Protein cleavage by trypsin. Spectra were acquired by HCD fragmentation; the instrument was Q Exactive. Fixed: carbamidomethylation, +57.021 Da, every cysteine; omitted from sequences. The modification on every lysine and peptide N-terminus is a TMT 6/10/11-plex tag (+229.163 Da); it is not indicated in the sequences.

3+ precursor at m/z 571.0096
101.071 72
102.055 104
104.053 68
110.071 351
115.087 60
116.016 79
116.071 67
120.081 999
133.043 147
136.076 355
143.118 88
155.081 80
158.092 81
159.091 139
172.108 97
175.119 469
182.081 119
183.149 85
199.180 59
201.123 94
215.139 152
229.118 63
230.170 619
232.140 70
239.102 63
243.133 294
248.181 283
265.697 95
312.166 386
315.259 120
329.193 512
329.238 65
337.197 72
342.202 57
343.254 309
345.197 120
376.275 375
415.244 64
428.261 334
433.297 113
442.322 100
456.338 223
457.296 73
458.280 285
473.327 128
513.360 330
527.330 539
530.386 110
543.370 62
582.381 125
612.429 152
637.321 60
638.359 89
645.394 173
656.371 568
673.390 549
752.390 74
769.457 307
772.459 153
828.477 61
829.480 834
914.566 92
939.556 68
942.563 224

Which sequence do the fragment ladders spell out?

The 3+ precursor at m/z 571.0096 corresponds to a neutral mass of 1710.007 Da.

With water plus a proton (19.018) as the starting point, the y ladder from the C-terminus reads:
y1 175.119: +156.101 = R
y2 232.140: +57.021 = G
y3 329.193: +97.053 = P
y4 428.261: +99.068 = V
y5 527.330: +99.069 = V
y6 656.371: +129.041 = E
y7 769.457: +113.086 = L/I
y9 939.556: +170.099 = a gap consistent with A + V, or G + L/I
Last y ion to MH+: 771.46 = an unresolved gap

The b series goes from the N-terminus, and its starting value is a proton (1.007):
b1 343.254: +342.247 = L/I with the terminal +229.16
b2 456.338: +113.084 = L/I
b3 513.360: +57.022 = G
b4 673.390: +160.030 = C(+57.02)
b5 772.459: +99.069 = V
b6 829.480: +57.021 = G
b7 942.563: +113.083 = L/I

The peptide comes out as LLGCVGLLEVVPGR, calculated mass 1710.007 Da. The mass differences alone cannot distinguish L from I.

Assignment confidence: almost certain
Identified fragments: 175.119 y(1)+, 232.140 y(2)+, 329.193 y(3)+, 428.261 y(4)+, 527.330 y(5)+, 656.371 y(6)+, 769.457 y(7)+, 939.556 y(9)+, 343.254 b(1)+, 456.338 b(2)+, 513.360 b(3)+, 673.390 b(4)+, 772.459 b(5)+, 829.480 b(6)+, 942.563 b(7)+, 158.092 y(1)-NH3+, 312.166 y(3)-NH3+, 638.359 y(6)-H2O+, 315.259 a(1)+, 645.394 a(4)+, 914.566 a(7)+, 155.081 internal PG, 201.123 internal EV-CO, 215.139 internal LE-CO, 229.118 internal EV, 243.133 internal LE, 342.202 internal LEV, 102.055 imm. E, 133.043 imm. C(cam), 230.170 tag ion